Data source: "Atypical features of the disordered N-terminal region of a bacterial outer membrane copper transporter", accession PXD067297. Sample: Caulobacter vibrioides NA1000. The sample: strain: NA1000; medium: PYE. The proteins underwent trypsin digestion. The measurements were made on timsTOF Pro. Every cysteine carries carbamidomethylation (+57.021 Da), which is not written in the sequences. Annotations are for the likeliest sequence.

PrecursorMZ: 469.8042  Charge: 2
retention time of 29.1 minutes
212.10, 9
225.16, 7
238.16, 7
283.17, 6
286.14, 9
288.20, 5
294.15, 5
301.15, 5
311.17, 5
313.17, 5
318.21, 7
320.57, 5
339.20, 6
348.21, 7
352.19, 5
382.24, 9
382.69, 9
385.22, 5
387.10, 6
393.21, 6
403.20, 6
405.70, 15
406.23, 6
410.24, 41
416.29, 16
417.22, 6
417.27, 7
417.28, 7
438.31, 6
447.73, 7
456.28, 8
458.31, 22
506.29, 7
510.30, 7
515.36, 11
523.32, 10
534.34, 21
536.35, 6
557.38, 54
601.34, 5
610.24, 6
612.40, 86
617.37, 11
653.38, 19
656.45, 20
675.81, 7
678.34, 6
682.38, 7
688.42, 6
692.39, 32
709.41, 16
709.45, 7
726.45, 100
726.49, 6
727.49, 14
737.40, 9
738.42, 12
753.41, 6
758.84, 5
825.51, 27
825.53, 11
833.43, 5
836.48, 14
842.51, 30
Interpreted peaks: 416.29 = y4; 515.36 = y5; 612.40 = y6; 726.45 = y7; 825.51 = y8; 523.32 = b5; 709.41 = y7-NH3; 506.29 = b5-NH3; 410.24 = internal VNPV
Proposed peptide: IVNPVVIGK - secure
Modifications: none | Molecular formula: C44H79N11O11 | Share of listed intensity explained: 37% | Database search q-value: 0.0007 | Species: Caulobacter vibrioides